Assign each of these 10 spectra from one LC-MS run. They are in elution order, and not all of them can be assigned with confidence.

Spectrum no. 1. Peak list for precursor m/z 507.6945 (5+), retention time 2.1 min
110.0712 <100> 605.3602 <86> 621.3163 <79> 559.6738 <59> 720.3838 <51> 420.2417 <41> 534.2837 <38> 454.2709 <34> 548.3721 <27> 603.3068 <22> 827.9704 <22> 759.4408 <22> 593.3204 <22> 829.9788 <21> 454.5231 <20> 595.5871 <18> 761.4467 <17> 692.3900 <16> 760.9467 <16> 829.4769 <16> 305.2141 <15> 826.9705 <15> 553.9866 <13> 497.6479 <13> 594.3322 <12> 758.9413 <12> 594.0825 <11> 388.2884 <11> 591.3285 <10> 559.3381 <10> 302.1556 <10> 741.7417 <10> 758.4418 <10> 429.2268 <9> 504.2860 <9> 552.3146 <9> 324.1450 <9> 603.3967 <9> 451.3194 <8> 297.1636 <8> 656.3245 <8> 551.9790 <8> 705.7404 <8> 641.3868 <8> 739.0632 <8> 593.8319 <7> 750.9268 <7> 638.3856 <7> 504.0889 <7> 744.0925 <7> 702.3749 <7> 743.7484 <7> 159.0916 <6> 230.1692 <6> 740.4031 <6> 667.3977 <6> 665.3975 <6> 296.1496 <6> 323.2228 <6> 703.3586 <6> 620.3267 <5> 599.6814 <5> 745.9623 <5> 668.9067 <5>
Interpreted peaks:
y1 +K[TMTpro]: 451.3194
y2 +P: 548.3721
y5(2+) +PQK[TMTpro]: 603.3967
y7(2+) +ER: 745.9623
y7(3+): 497.6479
y8(3+) +W: 559.6738
y9(3+) +H: 605.3602
y10(3+) +V: 638.3856
y11(3+) +S: 667.3977
b1 +[TMTpro]-D: 420.2417
b2 +N: 534.2837
b3 +S: 621.3163
b4 +V: 720.3838
b5(2+) +H: 429.2268
b3-H2O: 603.3068
b4-H2O: 702.3749
b4-NH3: 703.3586
b8-NH3(2+): 656.3245
a3: 593.3204
a4: 692.3900
p-NH3(5+): 504.0889
int(HW-CO): 296.1496
int(HW): 324.1450
imm. H: 110.0712
imm. W: 159.0916
tag ion: 305.2141
p-NH3(5+)+i: 504.2860
Best hit: [TMTpro]-DNSVHWERPQK[TMTpro]PK[TMTpro] via the M+1 peak
Match confidence: confident, 99%
Also possible: none
Share of listed intensity explained: 61% | Backbone bonds with an ion: 9 of 12 | Protein: Alpha-2-macroglobulin (A2M, P01023) | Neutral mass: 2533.436 Da (M+1 peak)

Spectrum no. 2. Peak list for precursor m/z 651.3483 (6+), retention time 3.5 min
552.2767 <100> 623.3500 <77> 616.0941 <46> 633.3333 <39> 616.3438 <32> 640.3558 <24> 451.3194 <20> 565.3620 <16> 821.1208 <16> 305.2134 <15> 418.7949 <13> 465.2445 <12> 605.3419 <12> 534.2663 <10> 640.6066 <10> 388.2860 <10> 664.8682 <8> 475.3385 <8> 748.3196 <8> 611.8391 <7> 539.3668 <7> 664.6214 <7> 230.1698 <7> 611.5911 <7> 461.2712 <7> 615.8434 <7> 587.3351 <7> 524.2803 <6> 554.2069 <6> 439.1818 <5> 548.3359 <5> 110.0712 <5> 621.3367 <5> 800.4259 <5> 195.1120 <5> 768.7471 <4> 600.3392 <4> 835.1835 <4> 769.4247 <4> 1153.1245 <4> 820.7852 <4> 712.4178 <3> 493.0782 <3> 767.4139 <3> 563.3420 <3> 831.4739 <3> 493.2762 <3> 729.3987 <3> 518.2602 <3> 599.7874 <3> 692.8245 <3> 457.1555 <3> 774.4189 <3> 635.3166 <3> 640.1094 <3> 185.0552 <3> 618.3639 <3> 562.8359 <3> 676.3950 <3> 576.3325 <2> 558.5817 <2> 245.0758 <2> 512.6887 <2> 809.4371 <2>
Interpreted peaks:
y1 +K[TMTpro]: 451.3194
y2 +N: 565.3620
y4 +DE: 809.4371
b2(2+) +[TMTpro]-K[TMTpro]V: 418.7949
b3(2+) +I: 475.3385
b4(2+) +Q: 539.3668
b6(2+) +WC[Carbamidomethyl]: 712.4178
b8(2+) +TH: 831.4739
b9(3+) +H: 600.3392
b12(3+) +K[TMTpro]DD: 821.1208
y2-NH3: 548.3359
y3-H2O: 676.3950
imm. H: 110.0712
tag ion: 305.2134
Best hit: [TMTpro]-K[TMTpro]VIQWC[Carbamidomethyl]THHK[TMTpro]DDPPPPEDDENK[TMTpro] via the M+1 peak
Match confidence: probable, 90%
Also possible: none
Share of listed intensity explained: 18% | Backbone bonds with an ion: 10 of 21 | Protein: S-phase kinase-associated protein 1 (SKP1, P63208) | Neutral mass: 3902.046 Da (M+1 peak)

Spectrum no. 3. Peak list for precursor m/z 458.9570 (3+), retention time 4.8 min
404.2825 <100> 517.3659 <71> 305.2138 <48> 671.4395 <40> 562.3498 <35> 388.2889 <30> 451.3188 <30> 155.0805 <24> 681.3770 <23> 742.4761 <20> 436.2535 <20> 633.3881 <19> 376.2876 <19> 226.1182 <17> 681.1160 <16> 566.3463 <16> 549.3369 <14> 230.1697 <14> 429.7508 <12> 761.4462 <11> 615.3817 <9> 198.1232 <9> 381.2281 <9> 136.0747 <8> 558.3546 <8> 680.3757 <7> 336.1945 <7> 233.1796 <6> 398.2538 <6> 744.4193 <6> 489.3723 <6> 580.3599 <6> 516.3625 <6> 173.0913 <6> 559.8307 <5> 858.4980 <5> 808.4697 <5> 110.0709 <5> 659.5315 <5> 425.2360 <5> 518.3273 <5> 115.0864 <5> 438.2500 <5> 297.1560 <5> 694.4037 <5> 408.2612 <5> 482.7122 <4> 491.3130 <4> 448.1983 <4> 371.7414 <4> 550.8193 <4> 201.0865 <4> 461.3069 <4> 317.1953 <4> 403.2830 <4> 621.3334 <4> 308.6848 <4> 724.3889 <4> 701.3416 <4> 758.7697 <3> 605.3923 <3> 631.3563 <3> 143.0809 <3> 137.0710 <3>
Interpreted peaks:
y1 +K[TMTpro]: 451.3188
y2 +E[Dehydrated]: 562.3498
y3 +A: 633.3881
y3(2+): 317.1953
y5 +GA: 761.4462
y5(2+): 381.2281
y6 +P: 858.4980
y6(2+): 429.7508
b1 +[TMTpro]-V: 404.2825
b2 +I: 517.3659
b4 +PG: 671.4395
b5 +A: 742.4761
y3-H2O: 615.3817
y3-NH3(2+): 308.6848
y5-NH3: 744.4193
a1: 376.2876
a2: 489.3723
int(AA-CO): 115.0864
int(AA): 143.0809
int(PG): 155.0805
int(PGA): 226.1182
int(PGAA): 297.1560
tag ion: 305.2138
Best hit: [TMTpro]-VIPGAAE[Dehydrated]K[TMTpro]
Match confidence: likely, 65%
Also possible: something unlisted (unlikely, 35%)
Neutral mass: 1373.849 Da

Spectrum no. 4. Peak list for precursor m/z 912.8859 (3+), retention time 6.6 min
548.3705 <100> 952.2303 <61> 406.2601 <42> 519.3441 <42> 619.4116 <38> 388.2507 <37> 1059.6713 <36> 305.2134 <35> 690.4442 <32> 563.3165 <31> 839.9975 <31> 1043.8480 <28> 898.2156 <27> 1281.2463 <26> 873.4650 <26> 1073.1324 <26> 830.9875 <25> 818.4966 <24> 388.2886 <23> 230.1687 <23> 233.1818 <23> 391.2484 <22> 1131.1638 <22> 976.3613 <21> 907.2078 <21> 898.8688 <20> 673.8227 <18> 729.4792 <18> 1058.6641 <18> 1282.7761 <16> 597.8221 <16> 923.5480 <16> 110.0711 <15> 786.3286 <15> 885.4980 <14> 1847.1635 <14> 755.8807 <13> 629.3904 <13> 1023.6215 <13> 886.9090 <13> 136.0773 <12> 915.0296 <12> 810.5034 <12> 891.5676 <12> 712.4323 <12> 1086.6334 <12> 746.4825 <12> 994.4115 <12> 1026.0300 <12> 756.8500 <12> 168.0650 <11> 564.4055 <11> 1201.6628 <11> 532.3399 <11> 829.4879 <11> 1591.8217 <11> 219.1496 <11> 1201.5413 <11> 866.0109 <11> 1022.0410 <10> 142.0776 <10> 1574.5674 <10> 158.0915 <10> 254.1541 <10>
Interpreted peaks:
y2 +PK[TMTpro]: 548.3705
y3 +A: 619.4116
y4 +A: 690.4442
y10(2+): 810.5034
b1 +[TMTpro]-T: 406.2601
b2 +I: 519.3441
b4 +PI: 729.4792
y11-H2O(2+): 866.0109
tag ion: 305.2134
Best hit: [TMTpro]-TIPITREEK[TMTpro]PAVTAAPK[TMTpro] via the M+2 peak
Match confidence: probable, 90%
Also possible: none
Share of listed intensity explained: 25% | Backbone bonds with an ion: 7 of 16 | Protein: Alpha-crystallin B chain (CRYAB, P02511) | Neutral mass: 2735.636 Da (M+2 peak)

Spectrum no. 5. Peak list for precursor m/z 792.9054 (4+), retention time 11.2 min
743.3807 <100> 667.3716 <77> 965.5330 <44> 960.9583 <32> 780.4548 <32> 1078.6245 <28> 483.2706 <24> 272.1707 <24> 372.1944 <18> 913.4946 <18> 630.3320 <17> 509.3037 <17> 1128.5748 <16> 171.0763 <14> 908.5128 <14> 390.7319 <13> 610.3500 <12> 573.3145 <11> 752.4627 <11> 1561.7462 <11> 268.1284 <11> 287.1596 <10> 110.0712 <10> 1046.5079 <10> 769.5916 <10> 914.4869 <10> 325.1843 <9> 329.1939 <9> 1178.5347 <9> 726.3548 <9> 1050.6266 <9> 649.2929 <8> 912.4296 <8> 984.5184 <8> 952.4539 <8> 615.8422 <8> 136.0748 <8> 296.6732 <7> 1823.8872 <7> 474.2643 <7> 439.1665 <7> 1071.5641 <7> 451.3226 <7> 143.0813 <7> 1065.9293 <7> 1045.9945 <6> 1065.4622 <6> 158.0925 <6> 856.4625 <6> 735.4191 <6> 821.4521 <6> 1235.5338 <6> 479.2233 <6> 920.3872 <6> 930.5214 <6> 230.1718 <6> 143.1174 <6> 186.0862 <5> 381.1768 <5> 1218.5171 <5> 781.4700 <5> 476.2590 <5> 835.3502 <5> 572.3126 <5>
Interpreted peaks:
y2 +PR: 272.1707
y3 +G: 329.1939
y4 +F: 476.2590
y5 +P: 573.3145
y5(2+): 287.1596
y6 +G: 630.3320
y7 +P[Oxidation]: 743.3807
y7(2+): 372.1944
y8 +I: 856.4625
y9 +G: 913.4946
y10 +A: 984.5184
y11 +S: 1071.5641
y12 +G: 1128.5748
y19(2+): 912.4296
y20(2+) +P: 960.9583
y22(2+) +P[Oxidation]G: 1045.9945
b2 +[TMTpro]-GF: 509.3037
b3 +T: 610.3500
b4 +G: 667.3716
b5 +L: 780.4548
b6 +Q: 908.5128
b7 +G: 965.5330
b8 +L: 1078.6245
y1-NH3: 158.0925
y7-NH3: 726.3548
y20-NH3(2+): 952.4539
a5: 752.4627
a8: 1050.6266
int(P[Oxidation]G-CO): 143.0813
int(P[Oxidation]G): 171.0763
int(QG): 186.0862
int(P[Oxidation]GP): 268.1284
int(P[Oxidation]GPP[Oxidation]): 381.1768
int(PP[Oxidation]GPN): 479.2233
Best hit: [TMTpro]-GFTGLQGLP[Oxidation]GPP[Oxidation]GPNGEQGSAGIP[Oxidation]GPFGPR
Match confidence: likely, 65%
Also possible: something unlisted (unlikely, 35%)
Neutral mass: 3167.592 Da

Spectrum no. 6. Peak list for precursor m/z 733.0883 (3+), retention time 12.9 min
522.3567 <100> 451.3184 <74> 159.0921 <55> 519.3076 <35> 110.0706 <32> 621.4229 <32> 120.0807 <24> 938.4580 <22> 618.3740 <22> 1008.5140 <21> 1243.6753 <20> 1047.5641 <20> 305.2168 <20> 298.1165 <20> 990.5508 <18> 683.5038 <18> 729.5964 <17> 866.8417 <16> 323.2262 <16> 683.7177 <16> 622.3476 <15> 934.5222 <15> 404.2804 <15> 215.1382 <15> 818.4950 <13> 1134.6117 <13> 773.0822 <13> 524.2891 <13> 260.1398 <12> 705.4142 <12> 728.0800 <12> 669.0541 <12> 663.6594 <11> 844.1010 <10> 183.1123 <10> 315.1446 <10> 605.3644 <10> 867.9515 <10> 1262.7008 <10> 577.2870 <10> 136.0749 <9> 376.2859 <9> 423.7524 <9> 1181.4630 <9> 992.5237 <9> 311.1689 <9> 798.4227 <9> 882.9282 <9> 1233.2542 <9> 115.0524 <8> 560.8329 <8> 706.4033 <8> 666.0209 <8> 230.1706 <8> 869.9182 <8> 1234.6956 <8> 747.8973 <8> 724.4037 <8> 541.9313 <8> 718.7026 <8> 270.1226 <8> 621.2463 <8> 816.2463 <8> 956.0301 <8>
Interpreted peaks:
y1 +K[TMTpro]: 451.3184
y2 +A: 522.3567
y3 +V: 621.4229
b1 +[TMTpro]-V: 404.2804
b2 +D: 519.3076
b3 +V: 618.3740
b4 +S: 705.4142
b5 +L: 818.4950
b7 +DG: 990.5508
b8 +G: 1047.5641
b10-H2O: 1243.6753
a1: 376.2859
int(LT): 215.1382
int(WQ): 315.1446
imm. W: 159.0921
Best hit: [TMTpro]-VDVSLDGGLTWQVAK[TMTpro] via the M+1 peak
Match confidence: confident, 99%
Also possible: none
Share of listed intensity explained: 43% | Backbone bonds with an ion: 10 of 14 | Protein: Sulfite oxidase, mitochondrial (SUOX, P51687) | Neutral mass: 2196.243 Da (M+1 peak)

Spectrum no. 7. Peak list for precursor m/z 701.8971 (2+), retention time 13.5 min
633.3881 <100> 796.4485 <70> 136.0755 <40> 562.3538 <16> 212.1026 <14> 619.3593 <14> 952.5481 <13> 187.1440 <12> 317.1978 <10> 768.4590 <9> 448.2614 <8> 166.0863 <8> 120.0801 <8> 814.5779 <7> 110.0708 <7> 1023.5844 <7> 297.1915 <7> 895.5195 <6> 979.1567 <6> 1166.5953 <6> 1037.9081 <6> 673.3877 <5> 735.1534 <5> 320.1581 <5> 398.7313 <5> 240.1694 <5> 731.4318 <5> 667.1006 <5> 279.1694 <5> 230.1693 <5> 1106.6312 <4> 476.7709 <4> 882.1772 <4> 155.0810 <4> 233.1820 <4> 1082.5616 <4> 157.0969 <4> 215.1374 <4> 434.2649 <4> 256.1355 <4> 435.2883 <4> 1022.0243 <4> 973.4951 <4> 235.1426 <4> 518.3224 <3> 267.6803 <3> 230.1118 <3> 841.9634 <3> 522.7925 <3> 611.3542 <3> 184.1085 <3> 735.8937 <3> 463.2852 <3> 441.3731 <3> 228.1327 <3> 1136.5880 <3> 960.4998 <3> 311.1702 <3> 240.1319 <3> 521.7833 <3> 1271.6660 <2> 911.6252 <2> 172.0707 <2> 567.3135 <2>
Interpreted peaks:
y1 +F: 166.0863
y2 +L: 279.1694
b2 +[TMTpro]-GT: 463.2852
b3 +V: 562.3538
b4 +A: 633.3881
b5 +Y: 796.4485
b6 +V: 895.5195
b7 +G: 952.5481
b8 +A: 1023.5844
b9-H2O: 1106.6312
a2: 435.2883
a5: 768.4590
int(VG): 157.0969
int(TL-CO): 187.1440
int(GAT-H2O): 212.1026
int(TL): 215.1374
int(VGA): 228.1327
int(GAT): 230.1118
int(YVG): 320.1581
imm. F: 120.0801
imm. Y: 136.0755
Best hit: [TMTpro]-GTVAYVGATLF
Match confidence: confident, 99%
Also possible: none
Error: -2.3 ppm | Share of listed intensity explained: 64% | Backbone bonds with an ion: 9 of 10 | Protein: Dynactin subunit 1 (DCTN1, Q14203) | Neutral mass: 1401.780 Da | Cleavage: one end was not made by the enzyme

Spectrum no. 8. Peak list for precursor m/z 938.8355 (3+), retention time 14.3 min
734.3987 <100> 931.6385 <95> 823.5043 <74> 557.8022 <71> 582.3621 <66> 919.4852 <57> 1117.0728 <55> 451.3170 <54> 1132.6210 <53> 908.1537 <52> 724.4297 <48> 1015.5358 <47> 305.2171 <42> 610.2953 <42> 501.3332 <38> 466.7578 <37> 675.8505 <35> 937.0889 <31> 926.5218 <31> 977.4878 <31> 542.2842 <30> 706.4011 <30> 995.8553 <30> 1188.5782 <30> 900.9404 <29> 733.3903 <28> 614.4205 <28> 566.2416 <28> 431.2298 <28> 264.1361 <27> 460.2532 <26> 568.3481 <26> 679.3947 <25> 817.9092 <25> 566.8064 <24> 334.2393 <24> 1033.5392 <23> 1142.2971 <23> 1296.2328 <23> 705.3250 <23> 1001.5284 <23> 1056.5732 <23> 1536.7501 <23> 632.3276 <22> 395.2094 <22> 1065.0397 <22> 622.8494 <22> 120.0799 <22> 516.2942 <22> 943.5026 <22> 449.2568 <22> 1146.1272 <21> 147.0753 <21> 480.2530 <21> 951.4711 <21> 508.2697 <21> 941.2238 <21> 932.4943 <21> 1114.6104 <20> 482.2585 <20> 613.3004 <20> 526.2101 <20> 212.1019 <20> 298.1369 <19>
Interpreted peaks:
y1 +K[TMTpro]: 451.3170
y2 +M: 582.3621
y4 +AA: 724.4297
y5 +V: 823.5043
b4: 734.3987
b6 +PT: 932.4943
b7 +T: 1033.5392
b8 +V: 1132.6210
b12: 1536.7501
b19(2+): 1117.0728
b7-H2O: 1015.5358
b8-H2O: 1114.6104
a4: 706.4011
Best hit: [TMTpro]-NDLSPTTVMSEGARN[Deamidated]IVAAMK[TMTpro]
Match confidence: probable, 90%
Also possible: none
Error: -2.3 ppm | Share of listed intensity explained: 29% | Backbone bonds with an ion: 9 of 20 | Protein: Flavin reductase (NADPH) (BLVRB, P30043) | Neutral mass: 2813.485 Da

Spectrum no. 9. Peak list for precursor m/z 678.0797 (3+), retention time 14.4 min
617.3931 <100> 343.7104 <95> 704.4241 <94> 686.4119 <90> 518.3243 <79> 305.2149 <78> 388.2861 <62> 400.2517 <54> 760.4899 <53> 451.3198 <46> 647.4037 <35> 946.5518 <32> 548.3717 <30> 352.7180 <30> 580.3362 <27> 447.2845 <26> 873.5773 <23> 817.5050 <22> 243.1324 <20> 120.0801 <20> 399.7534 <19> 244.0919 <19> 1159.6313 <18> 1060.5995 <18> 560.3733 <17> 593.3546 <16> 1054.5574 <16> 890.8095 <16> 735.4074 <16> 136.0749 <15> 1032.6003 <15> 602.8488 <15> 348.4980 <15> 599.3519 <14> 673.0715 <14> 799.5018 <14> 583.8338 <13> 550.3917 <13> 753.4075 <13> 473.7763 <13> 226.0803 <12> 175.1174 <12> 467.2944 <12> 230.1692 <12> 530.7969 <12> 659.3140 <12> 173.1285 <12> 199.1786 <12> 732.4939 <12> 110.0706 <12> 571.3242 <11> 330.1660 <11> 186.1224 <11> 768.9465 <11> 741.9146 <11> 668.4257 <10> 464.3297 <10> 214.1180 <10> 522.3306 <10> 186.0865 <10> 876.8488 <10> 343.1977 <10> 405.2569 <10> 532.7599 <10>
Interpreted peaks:
y1 +K[TMTpro]: 451.3198
y2 +V: 550.3917
y3 +D[Dehydrated]: 647.4037
y4 +L: 760.4899
y5 +L: 873.5773
b2 +[TMTpro]-AA: 447.2845
b3 +A: 518.3243
b4 +V: 617.3931
b5 +S: 704.4241
b6 +L: 817.5050
b7 +E: 946.5518
b8 +N: 1060.5995
y8-H2O(2+): 599.3519
b5-H2O: 686.4119
b6-H2O: 799.5018
a8: 1032.6003
int(NV-CO): 186.1224
int(NV): 214.1180
int(EN-H2O): 226.0803
int(LE): 243.1324
int(EN): 244.0919
int(SLE): 330.1660
tag ion: 305.2149
Best hit: [TMTpro]-AAAVSLENVLLD[Dehydrated]VK[TMTpro]
Match confidence: probable, 90%
Also possible: none
Error: -2.6 ppm | Share of listed intensity explained: 53% | Backbone bonds with an ion: 12 of 13 | Neutral mass: 2031.217 Da

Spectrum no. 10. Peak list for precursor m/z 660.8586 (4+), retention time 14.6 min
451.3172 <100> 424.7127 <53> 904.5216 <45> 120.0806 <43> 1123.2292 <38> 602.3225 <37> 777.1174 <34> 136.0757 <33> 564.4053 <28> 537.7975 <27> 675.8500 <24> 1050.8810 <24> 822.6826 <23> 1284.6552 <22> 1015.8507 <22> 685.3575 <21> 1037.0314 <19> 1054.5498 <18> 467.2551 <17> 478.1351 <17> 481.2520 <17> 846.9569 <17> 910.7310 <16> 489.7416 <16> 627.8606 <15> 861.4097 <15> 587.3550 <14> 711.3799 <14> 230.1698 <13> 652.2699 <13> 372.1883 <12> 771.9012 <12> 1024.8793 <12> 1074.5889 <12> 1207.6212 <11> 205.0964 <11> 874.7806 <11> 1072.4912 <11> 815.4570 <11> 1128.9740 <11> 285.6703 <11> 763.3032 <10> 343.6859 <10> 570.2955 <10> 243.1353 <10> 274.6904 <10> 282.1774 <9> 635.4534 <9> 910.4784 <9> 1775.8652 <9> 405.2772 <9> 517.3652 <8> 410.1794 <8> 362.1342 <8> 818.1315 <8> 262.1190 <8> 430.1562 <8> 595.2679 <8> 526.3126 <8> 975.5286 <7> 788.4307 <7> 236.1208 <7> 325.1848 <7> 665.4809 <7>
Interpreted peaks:
y1 +K[TMTpro]: 451.3172
y2 +L: 564.4053
b2(2+) +[TMTpro]-QH: 285.6703
b3 +D: 685.3575
b4(2+) +Y: 424.7127
b5(2+) +I: 481.2520
b6 +I: 1074.5889
b6(2+): 537.7975
b7(2+) +E: 602.3225
b8(2+) +F: 675.8500
b11 +FDY: 1775.8652
a1: 405.2772
imm. F: 120.0806
imm. Y: 136.0757
Best hit: [TMTpro]-QHDYIIEFFDYTTVLK[TMTpro]
Match confidence: confident, 99%
Also possible: none
Error: -3.0 ppm | Share of listed intensity explained: 38% | Backbone bonds with an ion: 10 of 15 | Protein: CD109 antigen (CD109, Q6YHK3) | Neutral mass: 2639.405 Da

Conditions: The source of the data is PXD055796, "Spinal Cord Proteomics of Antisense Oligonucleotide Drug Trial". Taxonomy: Homo sapiens. Recorded for this sample: run type: fraction series; material: spinal cord tissue; extract: high-pH reversed-phase peptide fraction; fraction: 05. Proteolysis was carried out with trypsin. Setup: Orbitrap Astral, HCD.